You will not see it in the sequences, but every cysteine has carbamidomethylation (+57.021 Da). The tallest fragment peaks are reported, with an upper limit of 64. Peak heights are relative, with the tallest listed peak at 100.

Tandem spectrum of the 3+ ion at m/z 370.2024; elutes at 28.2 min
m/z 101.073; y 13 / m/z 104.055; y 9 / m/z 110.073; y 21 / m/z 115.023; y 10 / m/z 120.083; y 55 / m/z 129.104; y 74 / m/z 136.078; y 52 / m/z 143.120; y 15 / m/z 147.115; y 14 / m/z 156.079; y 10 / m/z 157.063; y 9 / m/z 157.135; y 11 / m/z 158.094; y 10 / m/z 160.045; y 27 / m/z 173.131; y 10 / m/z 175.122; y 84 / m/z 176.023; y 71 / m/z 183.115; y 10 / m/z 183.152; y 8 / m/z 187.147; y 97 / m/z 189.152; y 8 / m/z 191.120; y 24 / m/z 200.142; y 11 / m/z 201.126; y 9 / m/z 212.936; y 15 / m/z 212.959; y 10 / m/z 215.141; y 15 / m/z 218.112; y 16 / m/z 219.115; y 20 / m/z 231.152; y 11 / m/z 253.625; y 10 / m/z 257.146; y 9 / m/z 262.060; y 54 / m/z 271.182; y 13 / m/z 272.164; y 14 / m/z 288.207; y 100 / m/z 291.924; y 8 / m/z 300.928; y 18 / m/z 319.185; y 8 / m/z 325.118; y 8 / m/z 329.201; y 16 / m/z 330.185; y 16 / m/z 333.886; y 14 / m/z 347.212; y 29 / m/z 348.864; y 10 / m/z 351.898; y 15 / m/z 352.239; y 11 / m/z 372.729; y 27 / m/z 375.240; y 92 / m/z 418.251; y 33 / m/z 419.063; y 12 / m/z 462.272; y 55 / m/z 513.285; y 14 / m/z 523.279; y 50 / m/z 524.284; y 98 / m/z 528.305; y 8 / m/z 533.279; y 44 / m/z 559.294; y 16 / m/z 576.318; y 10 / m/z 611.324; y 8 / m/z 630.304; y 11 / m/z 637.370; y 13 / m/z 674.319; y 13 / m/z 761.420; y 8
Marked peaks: {"y_1": 175.122, "y_2": 288.207, "y_3": 375.240, "y_4": 462.272, "y_5": 576.318, "b_2": 200.142, "b_3": 347.212, "b_4": 418.251, "b_5": 533.279, "y_1-NH3": 158.094, "y_2-NH3": 271.182, "y_5-NH3": 559.294, "y_6-NH3": 674.319, "b_2-NH3": 183.115, "b_3-H2O": 329.201, "b_3-NH3": 330.185, "immonium F": 120.083}
Putative peptide: KAFADNSSLR
Assignment confidence: firm
Formula: C47H77N15O16; Theoretical neutral mass: 1107.5673 Da; Error: +16.3 ppm; Intensity explained: 38%; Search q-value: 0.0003

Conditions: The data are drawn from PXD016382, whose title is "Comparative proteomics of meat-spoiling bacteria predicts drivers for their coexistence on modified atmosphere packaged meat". Experimental condition: material: bacterial cells; medium: meat simulation medium; time: exponential growth phase. Digest: trypsin. How were the spectra acquired? On Q Exactive HF-X, using HCD.